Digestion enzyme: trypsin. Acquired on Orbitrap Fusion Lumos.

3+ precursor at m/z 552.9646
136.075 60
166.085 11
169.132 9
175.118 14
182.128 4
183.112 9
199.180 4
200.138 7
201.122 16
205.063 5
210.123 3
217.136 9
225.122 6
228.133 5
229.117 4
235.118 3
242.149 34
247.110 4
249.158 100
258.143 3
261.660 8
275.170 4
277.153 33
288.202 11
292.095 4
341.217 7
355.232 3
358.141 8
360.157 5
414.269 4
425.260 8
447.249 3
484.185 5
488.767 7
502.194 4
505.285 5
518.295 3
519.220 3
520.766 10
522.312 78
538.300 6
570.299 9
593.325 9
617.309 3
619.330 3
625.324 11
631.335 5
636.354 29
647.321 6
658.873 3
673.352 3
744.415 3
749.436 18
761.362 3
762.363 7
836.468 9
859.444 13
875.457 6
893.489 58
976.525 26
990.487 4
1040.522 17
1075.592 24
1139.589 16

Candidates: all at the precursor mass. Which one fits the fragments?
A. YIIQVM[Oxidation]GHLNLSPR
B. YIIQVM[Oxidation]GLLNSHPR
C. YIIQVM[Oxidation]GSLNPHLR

C: YIIQVM[Oxidation]GSLNPHLR. The b and y ions that match come to 10 for A, 10 for B and 16 for C.

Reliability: 0.99
Fragment ions:
ion	m/z
immonium Y	136.08
y1	175.12
internal SL-H2O	183.11
internal QV-CO	200.14
internal SL	201.12
internal M[Oxidation]G	205.06
internal QV	228.13
internal PH	235.12
internal IQ	242.15
internal VM[Oxidation]	247.11
a2	249.16
internal GSL	258.14
y4²⁺	261.66
b2	277.15
y2	288.20
internal M[Oxidation]GS	292.10
internal IQV	341.22
internal IIQ	355.23
y3	425.26
y8²⁺	447.25
y9-CH4SO²⁺	488.77
y4-NH3	505.29
b4	518.30
y9²⁺	520.77
y4	522.31
y10-CH4SO²⁺	538.30
y10²⁺	570.30
y5-NH3	619.33
y11-H2O²⁺	625.32
y5	636.35
y6	749.44
y7	836.47
y8	893.49
y9-CH4SO	976.53
y9	1040.52
y10-CH4SO	1075.59
y10	1139.59